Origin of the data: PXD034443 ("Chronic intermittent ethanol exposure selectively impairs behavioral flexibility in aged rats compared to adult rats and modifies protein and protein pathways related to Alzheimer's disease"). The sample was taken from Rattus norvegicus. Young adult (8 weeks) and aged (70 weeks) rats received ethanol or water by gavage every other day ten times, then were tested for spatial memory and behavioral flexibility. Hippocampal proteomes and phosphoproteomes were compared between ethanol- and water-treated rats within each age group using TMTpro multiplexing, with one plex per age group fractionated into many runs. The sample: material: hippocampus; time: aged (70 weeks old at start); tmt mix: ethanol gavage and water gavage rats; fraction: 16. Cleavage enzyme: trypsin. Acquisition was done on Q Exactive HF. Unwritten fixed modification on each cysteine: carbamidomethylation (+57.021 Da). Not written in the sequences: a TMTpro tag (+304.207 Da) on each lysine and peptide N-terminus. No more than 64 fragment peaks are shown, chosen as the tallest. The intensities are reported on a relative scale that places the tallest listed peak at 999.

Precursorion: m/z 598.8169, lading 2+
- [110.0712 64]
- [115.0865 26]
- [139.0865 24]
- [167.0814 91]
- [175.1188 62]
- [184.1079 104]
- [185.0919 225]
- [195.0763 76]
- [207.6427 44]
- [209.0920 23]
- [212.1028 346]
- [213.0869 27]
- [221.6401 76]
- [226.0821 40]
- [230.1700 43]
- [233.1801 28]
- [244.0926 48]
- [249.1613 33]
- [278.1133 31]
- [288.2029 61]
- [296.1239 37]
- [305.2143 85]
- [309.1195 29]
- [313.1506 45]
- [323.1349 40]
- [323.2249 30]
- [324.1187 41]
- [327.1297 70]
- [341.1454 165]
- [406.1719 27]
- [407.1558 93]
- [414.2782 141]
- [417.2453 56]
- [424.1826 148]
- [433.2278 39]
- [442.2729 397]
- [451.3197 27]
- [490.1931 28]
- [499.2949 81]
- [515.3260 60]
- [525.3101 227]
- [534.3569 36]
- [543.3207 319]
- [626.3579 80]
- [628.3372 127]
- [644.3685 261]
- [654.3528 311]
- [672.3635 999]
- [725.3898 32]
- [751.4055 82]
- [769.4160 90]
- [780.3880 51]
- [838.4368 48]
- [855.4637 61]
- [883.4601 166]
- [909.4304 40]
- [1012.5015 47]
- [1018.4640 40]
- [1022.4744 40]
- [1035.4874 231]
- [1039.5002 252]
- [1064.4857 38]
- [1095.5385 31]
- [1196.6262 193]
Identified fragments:
y1+ +R	175.1188
y2+ +L	288.2029
y3+ +E	417.2453
b4+	780.3880
b5+ +E	909.4304
p+	1196.6262
whole tag	305.2143
ID: SLCDELR
Match probability: 0.70
Lower-ranked matches: CDSLELR (prob. 0.15)
The evidence is split between these peptides.